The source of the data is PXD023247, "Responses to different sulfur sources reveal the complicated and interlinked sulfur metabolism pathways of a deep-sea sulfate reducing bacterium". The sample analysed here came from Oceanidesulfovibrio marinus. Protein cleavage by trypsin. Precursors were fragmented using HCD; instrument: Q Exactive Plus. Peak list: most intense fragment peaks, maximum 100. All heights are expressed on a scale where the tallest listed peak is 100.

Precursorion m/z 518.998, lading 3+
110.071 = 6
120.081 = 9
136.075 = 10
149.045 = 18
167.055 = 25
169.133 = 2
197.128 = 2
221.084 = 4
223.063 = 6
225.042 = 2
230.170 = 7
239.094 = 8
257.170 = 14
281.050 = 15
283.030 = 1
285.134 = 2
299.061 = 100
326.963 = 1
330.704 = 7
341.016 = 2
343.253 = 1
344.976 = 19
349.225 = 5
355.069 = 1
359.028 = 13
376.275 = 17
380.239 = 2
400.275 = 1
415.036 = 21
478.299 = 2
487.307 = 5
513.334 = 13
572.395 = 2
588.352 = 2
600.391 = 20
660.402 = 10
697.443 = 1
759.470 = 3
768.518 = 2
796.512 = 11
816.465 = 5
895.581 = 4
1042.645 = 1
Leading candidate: (+229.16)-LGSLPVVFHK(+229.16) (confidence 99%)
Modified residues: a TMT 6/10/11-plex tag on the N-terminus and a TMT 6/10/11-plex tag on K10 | Explained intensity: 34% | Cleavages seen: 9 of 9 | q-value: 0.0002 | From protein: HDOD domain-containing protein (DQK91_14645, A0A6P1ZI06) | Order not fixed by the main ion series: none
Peaks accounted for:
y1+ 376.275
y2+ 513.334
y2++ 257.170
y3+ 660.402
y3++ 330.704
y4+ 759.470
y4++ 380.239
y6++ 478.299
b1+ 343.253
b2+ 400.275
b3+ 487.307
b4+ 600.391
b5+ 697.443
b6+ 796.512
b7+ 895.581
b8+ 1042.645
a4+ 572.395
a6+ 768.518
immonium H 110.071
immonium F 120.081
intact tag 230.170